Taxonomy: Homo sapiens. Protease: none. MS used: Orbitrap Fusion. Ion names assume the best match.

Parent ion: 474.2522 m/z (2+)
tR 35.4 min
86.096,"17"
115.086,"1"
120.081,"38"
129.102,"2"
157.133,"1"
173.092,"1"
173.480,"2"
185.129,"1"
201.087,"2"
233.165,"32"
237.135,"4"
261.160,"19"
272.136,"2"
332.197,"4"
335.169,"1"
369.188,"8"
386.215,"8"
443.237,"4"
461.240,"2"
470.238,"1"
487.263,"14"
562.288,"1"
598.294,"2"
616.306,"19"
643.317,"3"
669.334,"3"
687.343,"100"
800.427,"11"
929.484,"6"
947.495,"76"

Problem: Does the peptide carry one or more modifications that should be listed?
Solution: No modifications to list.

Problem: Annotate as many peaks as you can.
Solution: 386.215 [y4], 487.263 [y5], 616.306 [y6], 687.343 [y7], 800.427 [y8], 261.160 [b2], 332.197 [b3], 461.240 [b4], 562.288 [b5], 272.136 [y3-NH3], 369.188 [y4-NH3], 470.238 [y5-NH3], 598.294 [y6-H2O], 669.334 [y7-H2O], 335.169 [y7-H2O²⁺], 233.165 [a2], 947.495 [prec], 157.133 [internal LA-CO], 173.092 [internal AE-CO], 185.129 [internal LA], 201.087 [internal AE], 86.096 [imm L/I], 120.081 [imm F]

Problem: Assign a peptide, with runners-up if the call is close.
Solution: {"FLAETPRGG": "99%"}

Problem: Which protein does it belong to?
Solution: SNRPN upstream reading frame protein (SNURF, Q9Y675), residues 63 to 71.